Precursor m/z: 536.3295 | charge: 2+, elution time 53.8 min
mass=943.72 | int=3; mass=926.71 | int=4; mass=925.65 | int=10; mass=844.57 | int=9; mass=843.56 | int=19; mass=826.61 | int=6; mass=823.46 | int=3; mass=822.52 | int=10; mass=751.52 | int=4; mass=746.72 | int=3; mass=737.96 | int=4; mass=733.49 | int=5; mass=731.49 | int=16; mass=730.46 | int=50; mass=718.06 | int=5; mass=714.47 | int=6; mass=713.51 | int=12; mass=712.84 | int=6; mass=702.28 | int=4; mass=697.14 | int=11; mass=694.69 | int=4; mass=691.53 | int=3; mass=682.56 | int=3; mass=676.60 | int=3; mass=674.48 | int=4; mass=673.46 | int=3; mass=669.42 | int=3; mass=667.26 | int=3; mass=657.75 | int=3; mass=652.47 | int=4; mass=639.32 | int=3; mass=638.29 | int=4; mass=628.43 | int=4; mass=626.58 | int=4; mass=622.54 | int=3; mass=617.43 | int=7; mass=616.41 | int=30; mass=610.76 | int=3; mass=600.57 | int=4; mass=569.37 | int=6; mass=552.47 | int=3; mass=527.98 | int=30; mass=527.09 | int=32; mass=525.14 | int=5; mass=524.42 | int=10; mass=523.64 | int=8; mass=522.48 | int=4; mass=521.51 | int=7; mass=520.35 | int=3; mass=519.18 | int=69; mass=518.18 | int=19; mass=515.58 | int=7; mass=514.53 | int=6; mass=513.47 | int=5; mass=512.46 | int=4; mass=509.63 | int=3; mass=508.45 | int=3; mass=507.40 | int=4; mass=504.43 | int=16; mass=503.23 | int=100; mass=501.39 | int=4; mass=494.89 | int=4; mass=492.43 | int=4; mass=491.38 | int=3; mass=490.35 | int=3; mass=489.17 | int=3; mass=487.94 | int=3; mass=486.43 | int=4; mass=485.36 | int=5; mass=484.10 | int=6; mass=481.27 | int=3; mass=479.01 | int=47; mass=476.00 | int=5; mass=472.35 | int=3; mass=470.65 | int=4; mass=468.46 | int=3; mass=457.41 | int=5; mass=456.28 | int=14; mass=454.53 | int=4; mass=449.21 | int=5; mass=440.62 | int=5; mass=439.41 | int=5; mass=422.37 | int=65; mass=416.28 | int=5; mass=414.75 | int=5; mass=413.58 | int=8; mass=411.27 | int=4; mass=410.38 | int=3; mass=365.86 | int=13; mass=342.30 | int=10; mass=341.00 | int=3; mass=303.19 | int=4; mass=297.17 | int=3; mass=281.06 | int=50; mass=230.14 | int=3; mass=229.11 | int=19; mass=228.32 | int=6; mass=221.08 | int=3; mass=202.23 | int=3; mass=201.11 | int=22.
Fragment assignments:
ion	m/z
y2	303.19
y3	416.28
y4	503.23
y5	616.41
y6	730.46
y6²⁺	365.86
y7	843.56
y7²⁺	422.37
y8²⁺	479.01
b2	229.11
b3	342.30
b4	456.28
b5	569.37
b8	925.65
y4-H2O	485.36
y6-NH3	713.51
b7-H2O	751.52
a2	201.11
p-H2O²⁺	527.09
b4 13C	457.41
y5 13C	617.43
y6-NH3 13C	714.47
y6 13C	731.49
y7 13C	844.57
b8 13C	926.71
Best candidate: DLLNISLRK (0.99)
Modified residues: none; Calculated monoisotopic mass: 1070.6448 Da; Precursor error: -0.3 ppm; Explained intensity: 51%; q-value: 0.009; Precursor neutral mass: 1070.644 Da; Order taken from the database: none

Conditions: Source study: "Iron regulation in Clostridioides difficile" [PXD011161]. The origin of the sample is Clostridioides difficile 050-P50-2011. The sample: material: cells (cytoplasmic proteome); genotype: wild type; treatment: low iron; dose: 0.2 µM iron; time: exponential growth phase; medium: Clostridium difficile minimal medium (CDMM). Digestion of the proteins employed trypsin. Instrument = LTQ Orbitrap Elite; fragmentation = CID. Expect fragment mass errors of up to 0.5 m/z.